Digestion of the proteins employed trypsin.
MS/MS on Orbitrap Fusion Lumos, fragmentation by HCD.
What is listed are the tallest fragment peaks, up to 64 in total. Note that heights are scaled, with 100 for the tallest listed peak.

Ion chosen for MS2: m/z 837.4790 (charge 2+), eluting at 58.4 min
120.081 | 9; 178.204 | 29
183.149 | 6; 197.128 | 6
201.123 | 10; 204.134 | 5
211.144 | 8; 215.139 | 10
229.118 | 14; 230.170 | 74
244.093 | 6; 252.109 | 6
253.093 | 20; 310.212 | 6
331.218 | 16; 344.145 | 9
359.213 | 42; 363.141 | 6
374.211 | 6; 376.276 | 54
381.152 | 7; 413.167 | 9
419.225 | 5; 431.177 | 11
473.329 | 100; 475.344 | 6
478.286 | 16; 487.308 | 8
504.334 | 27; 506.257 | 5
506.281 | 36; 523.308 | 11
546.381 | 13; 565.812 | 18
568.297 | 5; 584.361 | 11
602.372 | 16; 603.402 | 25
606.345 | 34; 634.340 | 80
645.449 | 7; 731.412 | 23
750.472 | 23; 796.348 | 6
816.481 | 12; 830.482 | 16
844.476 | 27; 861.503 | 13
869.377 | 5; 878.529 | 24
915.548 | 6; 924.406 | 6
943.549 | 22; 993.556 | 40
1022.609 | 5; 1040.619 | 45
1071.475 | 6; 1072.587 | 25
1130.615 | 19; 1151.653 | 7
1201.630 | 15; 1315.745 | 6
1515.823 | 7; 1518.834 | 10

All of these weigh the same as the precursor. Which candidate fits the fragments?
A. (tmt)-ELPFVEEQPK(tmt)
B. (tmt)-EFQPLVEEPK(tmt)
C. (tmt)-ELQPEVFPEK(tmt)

Choose B, (tmt)-EFQPLVEEPK(tmt). b and y ions with a match: 5 for A, 14 for B and 5 for C.

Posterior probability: 0.99
Fragment annotation: 473.329 is y2, 634.340 is b3, 230.170 is tag ion, 376.276 is y1, 1040.619 is y7, 359.213 is b1, 506.281 is b2, 606.345 is a3, 844.476 is b5, 1072.587 is b7, 731.412 is y4, 943.549 is b6, 602.372 is y3, 478.286 is a2, 830.482 is y5, 331.218 is a1, 1201.630 is b8, 229.118 is internal VE, 816.481 is a5, 584.361 is y3-H2O, 201.123 is internal VE-CO, 120.081 is immonium F, 211.144 is internal PL, 1151.653 is y8-NH3, 310.212 is internal PLV, 183.149 is internal PL-CO, 915.548 is a6, 1315.745 is y9, 1022.609 is y7-H2O, 568.297 is internal PLVEE